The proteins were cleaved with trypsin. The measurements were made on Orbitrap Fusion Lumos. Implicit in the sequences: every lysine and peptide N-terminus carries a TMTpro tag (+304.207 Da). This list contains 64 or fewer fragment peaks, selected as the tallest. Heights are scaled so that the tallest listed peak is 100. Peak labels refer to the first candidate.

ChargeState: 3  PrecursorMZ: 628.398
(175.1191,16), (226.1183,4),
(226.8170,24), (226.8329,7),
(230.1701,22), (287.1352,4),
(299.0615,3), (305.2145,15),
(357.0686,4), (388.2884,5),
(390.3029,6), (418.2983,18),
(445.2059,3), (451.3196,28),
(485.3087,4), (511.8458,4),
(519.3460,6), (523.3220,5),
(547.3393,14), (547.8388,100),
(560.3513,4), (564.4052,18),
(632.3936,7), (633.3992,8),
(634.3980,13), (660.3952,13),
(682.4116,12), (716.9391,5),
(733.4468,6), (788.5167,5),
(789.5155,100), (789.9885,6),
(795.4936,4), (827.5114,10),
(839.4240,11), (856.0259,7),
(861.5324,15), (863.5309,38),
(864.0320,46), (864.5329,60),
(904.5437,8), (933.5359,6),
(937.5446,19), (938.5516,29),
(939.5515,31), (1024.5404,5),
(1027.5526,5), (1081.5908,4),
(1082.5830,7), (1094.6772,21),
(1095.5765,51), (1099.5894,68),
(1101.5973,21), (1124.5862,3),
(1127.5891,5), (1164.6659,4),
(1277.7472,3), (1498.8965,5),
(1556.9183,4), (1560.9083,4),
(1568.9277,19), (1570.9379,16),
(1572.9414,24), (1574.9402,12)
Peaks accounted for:
451.3196,y1
564.4052,y2
789.5155,y4
904.5437,y5
733.4468,y7^2
418.2983,b1
547.3393,b2
1094.6772,b4
547.8388,b4^2
660.3952,b6^2
716.9391,b7^2
390.3029,a1
519.3460,a2
305.2145,intact tag
Candidates:
1. LEKDPQLK (firm, 99%)
Modifications: only the fixed ones
Formula: C67[13C]21H150N14[15N]6O23
Theoretical neutral mass: 1882.1709 Da
Explained intensity: 34%
Bonds covered: 6 of 7
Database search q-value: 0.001
Residues the ladder does not order: P5-Q6